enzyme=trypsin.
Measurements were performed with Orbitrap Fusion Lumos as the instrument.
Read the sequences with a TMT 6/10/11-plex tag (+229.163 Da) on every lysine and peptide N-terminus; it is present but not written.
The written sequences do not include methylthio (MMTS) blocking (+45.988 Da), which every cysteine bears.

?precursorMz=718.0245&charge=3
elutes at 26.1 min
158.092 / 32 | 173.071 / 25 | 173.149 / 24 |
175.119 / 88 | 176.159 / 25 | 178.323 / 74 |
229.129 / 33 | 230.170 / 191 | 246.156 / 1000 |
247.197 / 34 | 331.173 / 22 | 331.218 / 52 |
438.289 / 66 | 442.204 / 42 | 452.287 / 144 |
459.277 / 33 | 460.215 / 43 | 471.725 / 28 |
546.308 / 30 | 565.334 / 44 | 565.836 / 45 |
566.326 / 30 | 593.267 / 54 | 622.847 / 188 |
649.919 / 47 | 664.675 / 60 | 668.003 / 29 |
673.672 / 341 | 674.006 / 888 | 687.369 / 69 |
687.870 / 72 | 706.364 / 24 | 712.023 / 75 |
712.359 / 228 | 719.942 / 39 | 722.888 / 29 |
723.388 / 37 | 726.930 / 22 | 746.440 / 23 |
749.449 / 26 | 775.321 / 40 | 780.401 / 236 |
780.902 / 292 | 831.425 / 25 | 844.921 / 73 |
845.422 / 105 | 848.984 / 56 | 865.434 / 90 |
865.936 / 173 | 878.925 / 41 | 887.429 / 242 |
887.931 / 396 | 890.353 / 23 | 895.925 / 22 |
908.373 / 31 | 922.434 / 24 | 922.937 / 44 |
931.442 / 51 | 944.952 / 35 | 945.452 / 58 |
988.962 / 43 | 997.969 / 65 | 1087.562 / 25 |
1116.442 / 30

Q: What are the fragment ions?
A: 158.092 y1-NH3, 175.119 y1, 229.129 y2-NH3, 230.170 tag ion, 246.156 y2, 331.218 b1, 452.287 b4++, 459.277 b2, 546.308 b3, 565.334 b6++, 565.836 b6++ isotope, 593.267 y4, 622.847 b7++, 687.369 b8++, 687.870 b8++ isotope, 712.023 precursor-H2O+++, 722.888 b9++, 723.388 b9++ isotope, 780.401 b10++, 780.902 b10++ isotope, 844.921 b11++, 845.422 b11++ isotope, 908.373 y7, 944.952 b12-H2O++, 945.452 b12-NH3++

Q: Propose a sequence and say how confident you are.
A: TQSKPEDEADEW(+31.99)AR
Confidence in the match: strong
Other contenders: none

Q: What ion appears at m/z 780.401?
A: That peak, m/z 780.401, is b10++: the first 10 residues (TQSKPEDEAD), charge 2+.

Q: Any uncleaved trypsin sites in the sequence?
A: No, none.